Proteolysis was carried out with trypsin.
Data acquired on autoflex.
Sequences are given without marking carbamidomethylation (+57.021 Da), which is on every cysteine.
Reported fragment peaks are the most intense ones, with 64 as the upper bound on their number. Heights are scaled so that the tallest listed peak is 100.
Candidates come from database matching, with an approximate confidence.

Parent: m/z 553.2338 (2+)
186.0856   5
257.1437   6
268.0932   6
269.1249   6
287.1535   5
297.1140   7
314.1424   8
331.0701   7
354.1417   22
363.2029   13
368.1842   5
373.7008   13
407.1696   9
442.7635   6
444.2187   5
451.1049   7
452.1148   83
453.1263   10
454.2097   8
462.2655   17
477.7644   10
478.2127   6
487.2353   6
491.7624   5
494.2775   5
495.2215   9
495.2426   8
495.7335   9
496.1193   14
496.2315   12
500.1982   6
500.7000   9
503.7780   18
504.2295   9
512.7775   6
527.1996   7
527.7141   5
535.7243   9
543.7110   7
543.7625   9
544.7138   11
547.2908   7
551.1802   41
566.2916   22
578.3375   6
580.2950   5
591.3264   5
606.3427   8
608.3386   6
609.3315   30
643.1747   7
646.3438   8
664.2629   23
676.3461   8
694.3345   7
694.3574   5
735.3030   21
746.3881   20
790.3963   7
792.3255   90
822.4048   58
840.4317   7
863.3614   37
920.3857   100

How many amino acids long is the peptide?
It has 11 residues.

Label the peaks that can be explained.
y3 +HS[Phospho]E (452.1148), y4 +V (551.1802), y5 +L (664.2629), y6 +A (735.3030), y7 +G (792.3255), y8 +A (863.3614), y9 +G (920.3857), b2 +GQ (186.0856), b4 +GA (314.1424), y5-H3PO4 (566.2916), y7-H3PO4 (694.3574), y9-H3PO4 (822.4048), b4-NH3 (297.1140), b5-NH3 (354.1417), prec-NH3 2+ (544.7138)

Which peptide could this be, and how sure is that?
* GQGAGALVHS[Phospho]E 0.99

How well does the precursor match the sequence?
The expected m/z is 553.2373, making the error -6.4 ppm.

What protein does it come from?
Cysteine and glycine-rich protein 1 (CSRP1, P21291), residues 183 to 193.

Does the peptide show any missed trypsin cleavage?
It has none.

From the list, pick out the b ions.
b2 and b4.